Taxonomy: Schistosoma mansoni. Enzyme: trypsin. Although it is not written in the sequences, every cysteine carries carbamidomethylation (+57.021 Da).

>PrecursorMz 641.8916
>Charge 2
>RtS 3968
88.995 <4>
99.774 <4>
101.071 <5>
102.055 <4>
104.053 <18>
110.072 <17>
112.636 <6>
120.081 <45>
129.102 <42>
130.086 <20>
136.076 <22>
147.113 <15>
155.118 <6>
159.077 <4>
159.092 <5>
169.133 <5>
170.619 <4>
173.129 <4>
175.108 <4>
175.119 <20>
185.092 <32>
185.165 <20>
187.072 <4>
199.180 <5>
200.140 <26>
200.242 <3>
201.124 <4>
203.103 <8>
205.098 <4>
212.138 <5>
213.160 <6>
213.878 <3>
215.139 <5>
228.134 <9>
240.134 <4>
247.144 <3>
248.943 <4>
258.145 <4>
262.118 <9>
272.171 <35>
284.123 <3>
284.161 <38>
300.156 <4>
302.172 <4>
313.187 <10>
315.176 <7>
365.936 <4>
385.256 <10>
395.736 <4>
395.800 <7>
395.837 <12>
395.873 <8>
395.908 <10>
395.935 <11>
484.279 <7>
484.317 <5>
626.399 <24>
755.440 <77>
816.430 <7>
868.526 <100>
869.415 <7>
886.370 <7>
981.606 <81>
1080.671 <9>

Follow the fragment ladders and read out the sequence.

The 2+ precursor at m/z 641.8916 corresponds to a neutral mass of 1281.769 Da.

y-ion series, C-terminus onward, starting at 19.018 (water plus a proton):
y1 175.119: +156.101 = R
y2 272.171: +97.052 = P
y3 385.256: +113.085 = L/I
y5 626.399: +241.143 = a gap that may be L/I + Q (this step gives no order)
y6 755.440: +129.041 = E
y7 868.526: +113.086 = L/I
y8 981.606: +113.080 = L/I
y9 1080.671: +99.065 = V
Subtract the last y ion from the whole peptide (MH+): 202.10 = perhaps T + T

Start at 1.007 (a proton) and follow the b series from the N-terminus:
b2 203.103: +202.096 = a gap that may be A + M, or T + T (this step gives no order)
b3 302.172: +99.069 = V

Putting the steps together: <202.096>VLLE<241.143>LPR. This is not a full sequence. L is written for L/I.

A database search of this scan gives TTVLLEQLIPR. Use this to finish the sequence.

202.096: TT, 202.095 by calculation
241.143: QL, 241.143 by calculation
Its calculated mass is 1281.766 Da, and the precursor gives 1281.769.

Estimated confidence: very high, 99%
Annotation:
Q immonium 101.071
E immonium 102.055
internal-TV-CO 173.129
a2 175.108
y1 175.119
b2-H2O 185.092
internal-VL-CO 185.165
internal-TV 201.124
b2 203.103
internal-VL 213.160
y2 272.171
b3-H2O 284.161
b3 302.172
y3 385.256
internal-LLEQ 484.279
y5 626.399
y6 755.440
y7 868.526
y8 981.606
y9 1080.671